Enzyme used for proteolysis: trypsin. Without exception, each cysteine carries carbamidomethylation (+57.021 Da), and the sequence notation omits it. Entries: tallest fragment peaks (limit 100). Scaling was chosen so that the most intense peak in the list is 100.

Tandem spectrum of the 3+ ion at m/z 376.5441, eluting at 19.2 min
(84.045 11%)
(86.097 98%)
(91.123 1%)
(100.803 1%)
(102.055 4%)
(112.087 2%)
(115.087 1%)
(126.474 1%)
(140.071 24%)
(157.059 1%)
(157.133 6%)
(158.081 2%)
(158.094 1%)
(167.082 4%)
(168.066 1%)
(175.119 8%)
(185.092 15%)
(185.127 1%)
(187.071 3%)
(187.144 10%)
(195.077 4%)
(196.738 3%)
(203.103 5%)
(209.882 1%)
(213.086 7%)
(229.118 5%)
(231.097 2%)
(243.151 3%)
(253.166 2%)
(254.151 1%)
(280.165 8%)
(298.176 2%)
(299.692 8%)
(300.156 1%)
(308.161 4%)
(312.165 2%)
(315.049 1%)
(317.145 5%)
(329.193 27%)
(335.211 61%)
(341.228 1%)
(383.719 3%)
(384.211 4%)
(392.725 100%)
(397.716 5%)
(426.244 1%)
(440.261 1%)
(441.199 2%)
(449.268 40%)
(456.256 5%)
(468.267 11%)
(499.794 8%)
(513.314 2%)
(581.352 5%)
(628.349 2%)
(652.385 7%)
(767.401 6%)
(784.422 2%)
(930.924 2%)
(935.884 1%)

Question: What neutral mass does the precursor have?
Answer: The calculation (m/z − 1.00728) × 3 returns 1126.610 Da.

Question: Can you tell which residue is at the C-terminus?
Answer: R (arginine).

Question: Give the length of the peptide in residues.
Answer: It has 10 residues.

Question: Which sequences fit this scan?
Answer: ETIDAIRPGR
Confidence in the match: 99%

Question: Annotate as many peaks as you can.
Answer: 175.119 = y1 | 329.193 = y3 | 243.151 = y4++ | 299.692 = y5++ | 335.211 = y6++ | 392.725 = y7++ | 449.268 = y8++ | 499.794 = y9++ | 231.097 = b2 | 158.094 = y1-NH3 | 312.165 = y3-NH3 | 468.267 = y4-NH3 | 581.352 = y5-NH3 | 652.385 = y6-NH3 | 383.719 = y7-H2O++ | 384.211 = y7-NH3++ | 440.261 = y8-H2O++ | 213.086 = b2-H2O | 441.199 = b4-H2O | 102.055 = a1 | 203.103 = a2 | 157.133 = internal-AI-CO | 185.127 = internal-AI | 187.071 = internal-DA | 229.118 = internal-ID | 300.156 = internal-IDA | 341.228 = internal-AIR | 456.256 = internal-DAIR | 84.045 = imm E-H2O | 86.097 = imm L/I | 112.087 = imm R-NH3